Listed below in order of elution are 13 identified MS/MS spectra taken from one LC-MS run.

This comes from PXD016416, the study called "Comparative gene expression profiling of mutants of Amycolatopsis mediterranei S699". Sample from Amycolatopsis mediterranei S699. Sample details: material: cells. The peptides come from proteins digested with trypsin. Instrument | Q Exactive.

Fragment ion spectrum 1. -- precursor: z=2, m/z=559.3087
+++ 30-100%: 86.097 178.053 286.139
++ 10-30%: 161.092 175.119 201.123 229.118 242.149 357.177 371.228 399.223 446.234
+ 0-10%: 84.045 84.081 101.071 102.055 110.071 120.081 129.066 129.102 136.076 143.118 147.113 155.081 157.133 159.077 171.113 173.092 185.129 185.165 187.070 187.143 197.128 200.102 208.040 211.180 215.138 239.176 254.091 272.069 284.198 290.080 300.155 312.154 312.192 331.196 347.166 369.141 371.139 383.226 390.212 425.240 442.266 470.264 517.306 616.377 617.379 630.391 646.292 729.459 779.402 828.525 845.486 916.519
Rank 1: EC[Carbamidomethyl]VVIGAITR - 0.90
Mods: carbamidomethylation on C2
Mass error: +6.0 ppm
From protein: Transcriptional regulator MraZ (mraZ, A0A9R0P213)
Residues the ladder does not order: E1-C2, G6-T9
Ion assignments: y1 (175.12), y5 (517.31), y6 (630.39), y7 (729.46), y8 (828.53), b2 (290.08), b2-H2O (272.07), b3-H2O (371.14), a1 (102.06), imm E-H2O (84.05), imm L/I (86.10)

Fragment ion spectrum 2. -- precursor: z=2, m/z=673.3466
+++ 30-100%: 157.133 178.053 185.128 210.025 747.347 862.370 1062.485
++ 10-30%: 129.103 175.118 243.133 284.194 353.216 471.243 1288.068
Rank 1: AIVSIDGGEDLEK - 0.90
Mods: none
Mass error: +1.0 ppm
From protein: SpoIIIJ-associated protein (RAM_48010, A0A9R0PGQ1)
Residues the ladder does not order: A1-I2, S4-I5, G7-K13
Ion assignments: y7 (747.35), y8 (862.37), y10 (1062.49), b2 (185.13), b3 (284.19), b4-H2O (353.22), a2 (157.13), int LE (243.13)

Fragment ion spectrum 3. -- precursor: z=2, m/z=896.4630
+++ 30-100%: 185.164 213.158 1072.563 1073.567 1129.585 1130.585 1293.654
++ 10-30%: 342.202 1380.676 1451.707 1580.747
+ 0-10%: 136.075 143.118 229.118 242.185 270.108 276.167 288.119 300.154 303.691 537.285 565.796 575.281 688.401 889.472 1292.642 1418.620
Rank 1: LVEASYGPSAEGIELTR - 0.90
Mods: none
Mass error: +3.6 ppm
From protein: ER-bound oxygenase mpaB/mpaB'/Rubber oxygenase catalytic domain-containing protein (RAM_00115, A0A9R0U4C1)
Residues the ladder does not order: L1-V2, A4-S5, P8-E11, G12-L15, T16-R17
Ion assignments: y2 (276.17), y6 (688.40), y10 (1072.56), y11 (1129.59), y12 (1292.64), b2 (213.16), b3 (342.20), a2 (185.16), int VE (229.12), int EAS-H2O (270.11), int EAS (288.12), int VEA (300.15), imm Y (136.08), y10 iso1 (1073.57)

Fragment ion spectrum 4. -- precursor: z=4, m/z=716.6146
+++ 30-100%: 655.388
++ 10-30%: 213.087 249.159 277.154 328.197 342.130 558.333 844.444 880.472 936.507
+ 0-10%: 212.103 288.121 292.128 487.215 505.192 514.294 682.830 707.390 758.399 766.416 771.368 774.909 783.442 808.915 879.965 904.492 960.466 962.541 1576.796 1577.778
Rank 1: TGEQAQGVVGLHQTGLPDEYQPGLNVR - 0.90
Mods: none
Mass error: +1.1 ppm
Residues the ladder does not order: T1-E3, Q4-A5, Q6-V8, V9-L16, P17-Y20, G23-R27
Ion assignments: y5 (558.33), y6 (655.39), y6(2+) (328.20), y7 (783.44), b3 (288.12), b5 (487.22), b8 (771.37), b16 (1576.80), y7-NH3 (766.42), y17-NH3(2+) (960.47), int PD (213.09), int YQ (292.13), int PDE (342.13), int PDEY (505.19)

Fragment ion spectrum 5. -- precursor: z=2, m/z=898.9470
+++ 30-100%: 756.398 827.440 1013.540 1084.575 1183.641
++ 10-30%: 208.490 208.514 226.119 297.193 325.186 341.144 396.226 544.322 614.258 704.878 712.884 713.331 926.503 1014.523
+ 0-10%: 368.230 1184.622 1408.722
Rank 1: SWDPGAVASVAPDAQVAR - 0.90
Mods: none
Mass error: -3.3 ppm
From protein: Cobaltochelatase subunit CobN (cobN, A0A9R0P3W8)
Residues the ladder does not order: S1-D3, P4-A6, P12-D13, A14-R18
Ion assignments: y5 (544.32), y7 (756.40), y8 (827.44), y9 (926.50), y10 (1013.54), y11 (1084.58), y12 (1183.64), y15(2+) (704.88), b6 (614.26), b7 (713.33), int PGA (226.12), int PGAV (325.19), int DPGA (341.14), int PGAVA (396.23)

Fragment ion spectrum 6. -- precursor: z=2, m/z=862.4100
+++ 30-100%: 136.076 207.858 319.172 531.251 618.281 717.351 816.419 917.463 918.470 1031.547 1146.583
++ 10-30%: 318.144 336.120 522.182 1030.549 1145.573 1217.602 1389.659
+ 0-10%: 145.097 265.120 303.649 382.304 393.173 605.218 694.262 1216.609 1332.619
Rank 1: ATYGDADITVVSPDSGR - 0.99
Mods: none
Mass error: -0.4 ppm
From protein: Ribose-phosphate pyrophosphokinase (prs, A0A9R0P699)
Residues the ladder does not order: A1-G4, P13-D14, S15-R17
Ion assignments: y3 (319.17), y5 (531.25), y6 (618.28), y7 (717.35), y8 (816.42), y9 (917.46), y10 (1030.55), y11 (1145.57), y12 (1216.61), b4 (393.17), b7 (694.26), b3-H2O (318.14), a2 (145.10), imm Y (136.08), y9 iso1 (918.47)

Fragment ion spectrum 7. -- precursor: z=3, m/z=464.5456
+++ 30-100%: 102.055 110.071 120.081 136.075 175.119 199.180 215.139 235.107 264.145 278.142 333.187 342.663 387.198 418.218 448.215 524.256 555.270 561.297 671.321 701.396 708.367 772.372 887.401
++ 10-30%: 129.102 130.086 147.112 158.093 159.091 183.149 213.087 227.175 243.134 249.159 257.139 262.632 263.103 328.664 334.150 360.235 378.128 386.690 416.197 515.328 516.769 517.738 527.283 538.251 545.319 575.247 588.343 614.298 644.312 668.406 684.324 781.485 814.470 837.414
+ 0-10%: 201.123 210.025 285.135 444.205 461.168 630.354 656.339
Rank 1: LEDFDTFHPDR - 0.99
Mods: none
Mass error: -0.3 ppm
From protein: Signal recognition particle protein (ffh, A0A9R0NTP4)
Residues the ladder does not order: L1-E2, P9-D10
Ion assignments: y1 (175.12), y3 (387.20), y4 (524.26), y4(2+) (262.63), y5 (671.32), y6 (772.37), y6(2+) (386.69), y7 (887.40), y7(2+) (444.21), y8(2+) (517.74), y9(2+) (575.25), b2 (243.13), y1-NH3 (158.09), a2 (215.14), int DFD (378.13), imm E (102.06), imm H (110.07), imm F (120.08)
Probably mixed in: RFNHEFLDSAR (3+, m/z 464.57): y3 (333.19), b3 (418.22), y4 (448.22), y5 (561.30), b5 (684.32), y6 (708.37), y7 (837.41)

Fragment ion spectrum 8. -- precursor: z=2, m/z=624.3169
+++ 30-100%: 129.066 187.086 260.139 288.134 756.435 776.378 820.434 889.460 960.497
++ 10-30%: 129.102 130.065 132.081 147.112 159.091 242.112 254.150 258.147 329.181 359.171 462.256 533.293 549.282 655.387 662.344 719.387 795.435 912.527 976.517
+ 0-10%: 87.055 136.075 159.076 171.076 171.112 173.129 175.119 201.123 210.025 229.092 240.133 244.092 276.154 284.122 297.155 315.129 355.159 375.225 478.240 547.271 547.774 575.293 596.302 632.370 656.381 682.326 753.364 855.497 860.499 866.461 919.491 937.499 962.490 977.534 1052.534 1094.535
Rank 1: TWALNEASVEK - 0.99
Mods: none
Mass error: -0.1 ppm
From protein: NAD kinase (nadK, A0A9R0P1K5)
Residues the ladder does not order: T1-W2, N5-E6
Ion assignments: y1 (147.11), y2 (276.15), y3 (375.23), y4 (462.26), y5 (533.29), y7 (776.38), y8 (889.46), y9 (960.50), b2 (288.13), b3 (359.17), y1-H2O (129.10), y2-H2O (258.15), a2 (260.14), int NE (244.09), int NEA (315.13), imm N (87.06), imm W (159.09)
Probably mixed in: ASIGVTGLAVM[Oxidation]GR (2+, m/z 624.34): b2 (159.08), y1 (175.12), b4 (329.18), y4 (478.24), y5 (549.28), y7 (719.39), y8 (820.43), y10 (976.52)

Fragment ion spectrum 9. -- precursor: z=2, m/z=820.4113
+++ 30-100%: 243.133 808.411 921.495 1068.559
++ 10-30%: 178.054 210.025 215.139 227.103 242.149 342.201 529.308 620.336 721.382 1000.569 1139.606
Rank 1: IEEEAFLSTLTSGSR - 0.99
Mods: none
Mass error: -1.2 ppm
From protein: Alanine--tRNA ligase (alaS, A0A9R0NV71)
Residues the ladder does not order: I1-E2, L10-R15
Ion assignments: y6 (620.34), y7 (721.38), y8 (808.41), y9 (921.50), y10 (1068.56), y11 (1139.61), b2 (243.13), a2 (215.14)

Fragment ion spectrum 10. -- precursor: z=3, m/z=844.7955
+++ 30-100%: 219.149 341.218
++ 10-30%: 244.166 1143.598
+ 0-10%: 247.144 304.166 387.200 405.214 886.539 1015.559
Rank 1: VFGTVEEAIKETGADVSVIFVPPK - 0.90
Mods: none
Mass error: +4.9 ppm
From protein: Succinate--CoA ligase [ADP-forming] subunit alpha (sucD, A0A9R0U686)
Residues the ladder does not order: V1-F2, V5-V16, S17-V21, P23-K24
Ion assignments: y2 (244.17), y3 (341.22), y8 (886.54), b2 (247.14), b3 (304.17), b4 (405.21), b4-H2O (387.20), a2 (219.15)

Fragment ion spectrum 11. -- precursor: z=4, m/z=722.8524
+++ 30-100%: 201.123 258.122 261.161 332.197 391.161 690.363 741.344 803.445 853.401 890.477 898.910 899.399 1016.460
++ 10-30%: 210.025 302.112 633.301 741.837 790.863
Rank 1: AAGHEVVGYDRNPDVTDTTSLEDLVSK - 0.90
Mods: none
Mass error: -1.1 ppm
From protein: 6-phosphogluconate dehydrogenase-like protein (RAM_00015, A0A9R0NQ06)
Residues the ladder does not order: A1-D14, T16-D17, E22-K27
Ion assignments: y6 (690.36), y7 (803.45), y8 (890.48), b14(2+) (741.34), b15(2+) (790.86), b17(2+) (898.91), int VT (201.12)

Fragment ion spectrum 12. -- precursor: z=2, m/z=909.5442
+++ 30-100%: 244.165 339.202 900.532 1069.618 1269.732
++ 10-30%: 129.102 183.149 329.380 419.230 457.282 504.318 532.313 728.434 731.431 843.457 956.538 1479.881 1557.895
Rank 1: QPLPLSLIIDTGLGGVPK - 0.90
Mods: none
Mass error: +4.2 ppm
From protein: Uncharacterized protein (RAM_00800, A0A9R0U5J7)
Residues the ladder does not order: Q1-L3, P4-L5, S6-L7, T11-L13, G14-V16, P17-K18
Ion assignments: y2 (244.17), y5 (457.28), y8 (728.43), y9 (843.46), y10 (956.54), y11 (1069.62), y13 (1269.73), y15 (1479.88), b3 (339.20), y1-H2O (129.10), b4-NH3 (419.23), b5-NH3 (532.31), b7-H2O (731.43), b16-NH3 (1557.90), precursor-H2O(2+) (900.53)

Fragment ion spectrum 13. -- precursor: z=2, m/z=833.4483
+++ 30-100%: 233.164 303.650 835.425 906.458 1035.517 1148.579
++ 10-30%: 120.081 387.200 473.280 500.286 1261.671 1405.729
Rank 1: LFGSLIEAGLVDEFR - 0.90
Mods: none
Mass error: +2.8 ppm
From protein: 5-amino-6-(5-phosphoribosylamino)uracil reductase (RAM_39230, A0A9R0P4S5)
Residues the ladder does not order: L1-F2, G3-S4, G9-R15
Ion assignments: y7 (835.43), y8 (906.46), y9 (1035.52), y10 (1148.58), y11 (1261.67), y13 (1405.73), b4-H2O (387.20), b5-H2O (500.29), a2 (233.16), imm F (120.08)